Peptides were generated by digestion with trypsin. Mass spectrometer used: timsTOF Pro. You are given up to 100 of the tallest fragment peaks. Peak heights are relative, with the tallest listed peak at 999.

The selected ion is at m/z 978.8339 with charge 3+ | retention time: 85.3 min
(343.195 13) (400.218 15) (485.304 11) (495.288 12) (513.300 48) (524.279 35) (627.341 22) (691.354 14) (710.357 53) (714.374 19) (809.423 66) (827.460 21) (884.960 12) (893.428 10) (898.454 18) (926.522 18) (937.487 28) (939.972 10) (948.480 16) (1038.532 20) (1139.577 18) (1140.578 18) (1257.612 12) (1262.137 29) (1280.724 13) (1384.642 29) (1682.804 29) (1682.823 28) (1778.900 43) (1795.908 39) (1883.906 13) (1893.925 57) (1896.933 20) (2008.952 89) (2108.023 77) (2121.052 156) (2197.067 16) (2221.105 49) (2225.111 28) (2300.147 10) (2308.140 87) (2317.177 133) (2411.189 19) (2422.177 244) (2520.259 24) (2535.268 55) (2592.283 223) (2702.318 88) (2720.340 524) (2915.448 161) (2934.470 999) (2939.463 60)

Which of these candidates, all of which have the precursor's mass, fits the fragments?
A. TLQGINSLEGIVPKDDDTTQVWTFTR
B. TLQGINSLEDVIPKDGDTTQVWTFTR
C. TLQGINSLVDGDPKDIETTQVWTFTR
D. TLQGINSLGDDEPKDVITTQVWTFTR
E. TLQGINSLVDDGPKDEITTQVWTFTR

Select E (TLQGINSLVDDGPKDEITTQVWTFTR).

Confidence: very strong
Identified fragments: 343.195 -> b3 | 400.218 -> b4 | 485.304 -> a5 | 495.288 -> b5-H2O | 513.300 -> b5 | 524.279 -> y4 | 627.341 -> b6 | 691.354 -> y11 2+ | 710.357 -> y5 | 714.374 -> b7 | 809.423 -> y6 | 827.460 -> b8 | 898.454 -> b17 2+ | 926.522 -> b9 | 937.487 -> y7 | 939.972 -> b18-H2O 2+ | 1038.532 -> y8 | 1139.577 -> y9 | 1140.578 -> y9 M+1 | 1682.823 -> b16 | 1778.900 -> y15 | 1795.908 -> b17 | 1893.925 -> y16 | 1896.933 -> b18 | 2008.952 -> y17 | 2108.023 -> y18 | 2221.105 -> y19 | 2225.111 -> b21 | 2308.140 -> y20 | 2411.189 -> b22 | 2422.177 -> y21 | 2535.268 -> y22 | 2592.283 -> y23 | 2702.318 -> y24-H2O | 2720.340 -> y24 | 2934.470 -> parent